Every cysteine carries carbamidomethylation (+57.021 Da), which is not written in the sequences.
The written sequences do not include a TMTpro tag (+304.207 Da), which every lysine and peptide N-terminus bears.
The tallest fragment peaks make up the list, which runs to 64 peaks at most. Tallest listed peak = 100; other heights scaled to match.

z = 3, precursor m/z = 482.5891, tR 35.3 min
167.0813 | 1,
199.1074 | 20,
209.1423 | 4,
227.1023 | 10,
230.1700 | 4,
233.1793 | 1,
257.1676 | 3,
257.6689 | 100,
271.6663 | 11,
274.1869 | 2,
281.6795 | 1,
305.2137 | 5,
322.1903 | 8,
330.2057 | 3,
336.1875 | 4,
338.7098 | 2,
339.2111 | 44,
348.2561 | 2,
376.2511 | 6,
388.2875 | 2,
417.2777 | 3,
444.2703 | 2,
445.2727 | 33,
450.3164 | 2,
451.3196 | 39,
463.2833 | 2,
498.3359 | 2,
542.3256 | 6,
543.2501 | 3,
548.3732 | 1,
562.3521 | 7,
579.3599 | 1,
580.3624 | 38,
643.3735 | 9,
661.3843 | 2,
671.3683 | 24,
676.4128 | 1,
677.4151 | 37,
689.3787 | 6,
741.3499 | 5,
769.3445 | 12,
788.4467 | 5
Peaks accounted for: 451.32: y1+ | 580.36: y2+ | 677.42: y3+ | 339.21: y3++ | 376.25: b1+ | 543.25: b2+ | 769.34: b4+ | 562.35: y2-H2O+ | 281.68: y2-H2O++ | 330.21: y3-H2O++ | 788.45: y4-H2O+ | 445.27: b2-H3PO4+ | 542.33: b3-H3PO4+ | 671.37: b4-H3PO4+ | 348.26: a1+ | 741.35: a4+ | 199.11: int PE-CO | 227.10: int PE | 305.21: cleaved tag
ID: AS(ph)PEPEK
Confidence: high
Modifications: phosphorylation on S2
Precursor mass error: -0.4 ppm
Explained intensity: 63%
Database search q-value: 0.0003
Source protein: MYND-type zinc finger-containing chromatin reader ZMYND8 (ZMYND8, Q9ULU4)
Protein's organism: Homo sapiens

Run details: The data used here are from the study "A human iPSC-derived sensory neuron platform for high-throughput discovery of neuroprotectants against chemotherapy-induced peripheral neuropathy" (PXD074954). This one is from Homo sapiens. Sample conditions: run type: fraction series; extract: Fe-NTA phosphopeptide enrichment; fraction: 9. Digestion protease: trypsin. Spectra from Orbitrap Ascend, fragmentation method HCD.